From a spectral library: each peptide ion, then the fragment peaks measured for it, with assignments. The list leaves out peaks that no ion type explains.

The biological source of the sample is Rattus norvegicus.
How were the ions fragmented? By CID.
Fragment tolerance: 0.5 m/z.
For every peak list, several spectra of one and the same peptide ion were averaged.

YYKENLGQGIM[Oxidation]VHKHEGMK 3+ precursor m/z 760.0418
m/z=601.50, y=2214, assignment=y5
m/z=651.70, y=9999, assignment=y17^3+
m/z=706.00, y=3075, assignment=y12^2+ or y18^3+
m/z=734.80, y=5482, assignment=y13^2+
m/z=791.20, y=1634, assignment=y14^2+
m/z=847.90, y=2411, assignment=y15^2+
m/z=912.70, y=8631, assignment=y16^2+
m/z=972.70, y=3120, assignment=b16^2+
m/z=976.80, y=6702, assignment=y17^2+
m/z=1066.80, y=3256, assignment=b18^2+
Posterior probability: 0.85
Lower-ranked matches: YYKENLGQGIMVHKHEGM[Oxidation]K, 0.15

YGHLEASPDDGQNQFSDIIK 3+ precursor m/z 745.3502
m/z=575.40, y=3958, assignment=y5 or y10^2+
m/z=600.30, y=1345, assignment=b5
m/z=636.00, y=4219, assignment=b12^2+
m/z=671.30, y=2075, assignment=b6
m/z=693.00, y=2971, assignment=b13^2+
m/z=722.30, y=6663, assignment=y6
m/z=758.40, y=2043, assignment=b7
m/z=782.50, y=1613, assignment=y14^2+
m/z=830.60, y=2669, assignment=b15^2+
m/z=850.60, y=1901, assignment=y7
m/z=931.40, y=1572, assignment=b17^2+
m/z=964.50, y=4820, assignment=y8
m/z=965.60, y=1974, assignment=y8 isotope
m/z=988.20, y=3669, assignment=b18^2+
m/z=1036.10, y=4493, assignment=y19^2+
m/z=1044.70, y=9999, assignment=b19^2+
Posterior probability: 0.99

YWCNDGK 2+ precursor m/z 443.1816
m/z=187.10, y=254, assignment=y2-NH3
m/z=204.20, y=585, assignment=y2
m/z=322.20, y=1819, assignment=a2
m/z=350.10, y=3361, assignment=b2
m/z=351.20, y=226, assignment=b2 isotope
m/z=536.20, y=9999, assignment=y5
m/z=537.20, y=780, assignment=y5 isotope
m/z=682.20, y=981, assignment=b5
m/z=683.20, y=132, assignment=b5 isotope
m/z=722.30, y=1176, assignment=y6
m/z=723.30, y=148, assignment=y6 isotope
Posterior probability: 0.95